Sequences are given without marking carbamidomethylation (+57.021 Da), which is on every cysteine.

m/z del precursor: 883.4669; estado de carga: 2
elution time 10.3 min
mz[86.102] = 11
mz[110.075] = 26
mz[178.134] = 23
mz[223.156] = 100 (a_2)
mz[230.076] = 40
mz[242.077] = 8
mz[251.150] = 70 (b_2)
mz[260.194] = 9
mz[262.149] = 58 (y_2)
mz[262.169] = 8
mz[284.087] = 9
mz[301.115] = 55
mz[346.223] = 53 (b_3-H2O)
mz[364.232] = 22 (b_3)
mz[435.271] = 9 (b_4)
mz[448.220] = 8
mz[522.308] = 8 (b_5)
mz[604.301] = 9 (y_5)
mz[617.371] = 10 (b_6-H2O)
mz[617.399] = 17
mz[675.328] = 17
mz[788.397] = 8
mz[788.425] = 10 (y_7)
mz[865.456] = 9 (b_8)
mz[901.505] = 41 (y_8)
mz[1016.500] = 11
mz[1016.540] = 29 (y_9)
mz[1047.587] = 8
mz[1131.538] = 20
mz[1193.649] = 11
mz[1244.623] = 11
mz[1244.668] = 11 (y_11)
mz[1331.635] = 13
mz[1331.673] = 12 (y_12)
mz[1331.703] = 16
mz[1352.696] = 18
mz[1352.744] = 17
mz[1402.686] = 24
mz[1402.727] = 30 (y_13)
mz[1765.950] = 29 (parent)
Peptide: HILASIDDLIANLDSR [99%]
Mods: none
Chemical formula: C76H128N22O26
Calculated monoisotopic mass: 1764.9370 Da
Mass error: -10.1 ppm
From protein: MCE family protein (F7218_03135, A0A7K1P076)
Residues: 175-190

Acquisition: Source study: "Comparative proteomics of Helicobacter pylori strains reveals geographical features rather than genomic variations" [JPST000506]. Recorded for this sample: organism: Helicobacter pylori. Enzyme used for proteolysis: trypsin.